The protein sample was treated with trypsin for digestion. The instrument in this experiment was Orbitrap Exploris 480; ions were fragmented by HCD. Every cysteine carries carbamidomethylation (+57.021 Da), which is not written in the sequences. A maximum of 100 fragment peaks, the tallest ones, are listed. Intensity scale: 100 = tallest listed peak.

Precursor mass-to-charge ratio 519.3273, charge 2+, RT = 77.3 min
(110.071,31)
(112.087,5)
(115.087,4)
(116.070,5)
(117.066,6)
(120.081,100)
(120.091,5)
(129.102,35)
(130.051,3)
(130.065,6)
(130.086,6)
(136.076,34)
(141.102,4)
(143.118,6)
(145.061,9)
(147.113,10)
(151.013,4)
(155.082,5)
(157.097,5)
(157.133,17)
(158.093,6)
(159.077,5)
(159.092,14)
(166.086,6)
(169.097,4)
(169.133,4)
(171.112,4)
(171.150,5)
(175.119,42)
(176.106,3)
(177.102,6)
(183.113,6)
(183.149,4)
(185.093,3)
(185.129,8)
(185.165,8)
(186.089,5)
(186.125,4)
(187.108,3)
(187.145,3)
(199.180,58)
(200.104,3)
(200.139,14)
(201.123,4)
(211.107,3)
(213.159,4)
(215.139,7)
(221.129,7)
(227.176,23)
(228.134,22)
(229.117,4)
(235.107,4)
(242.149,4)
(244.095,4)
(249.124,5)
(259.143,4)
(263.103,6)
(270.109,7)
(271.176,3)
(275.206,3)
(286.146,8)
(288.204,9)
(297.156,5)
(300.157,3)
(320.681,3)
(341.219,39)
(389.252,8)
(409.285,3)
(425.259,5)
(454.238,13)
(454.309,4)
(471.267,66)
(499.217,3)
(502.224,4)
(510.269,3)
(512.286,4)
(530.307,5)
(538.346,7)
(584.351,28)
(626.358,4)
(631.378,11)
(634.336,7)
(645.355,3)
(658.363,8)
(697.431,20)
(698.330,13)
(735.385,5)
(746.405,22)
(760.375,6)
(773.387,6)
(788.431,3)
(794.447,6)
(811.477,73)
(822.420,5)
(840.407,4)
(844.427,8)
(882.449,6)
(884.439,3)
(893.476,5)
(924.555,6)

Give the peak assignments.
175.119 = y1 +R, 471.267 = y4 +PAQ, 584.351 = y5 +L, 697.431 = y6 +L, 811.477 = y7 +N, 924.555 = y8 +I, 227.176 = b2 +II, 341.219 = b3 +N, 158.093 = y1-NH3, 454.238 = y4-NH3, 794.447 = y7-NH3, 199.180 = a2, 297.156 = internal PAQ, 112.087 = R-NH3 immonium

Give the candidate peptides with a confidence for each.
IINLLPAQR (99%)
Probable second peptide in the scan: SGFDLELTR, 2+, precursor 519.27. Ions: 145.061 = b2, 389.252 = y3, 631.378 = y5, 746.405 = y6, 893.476 = y7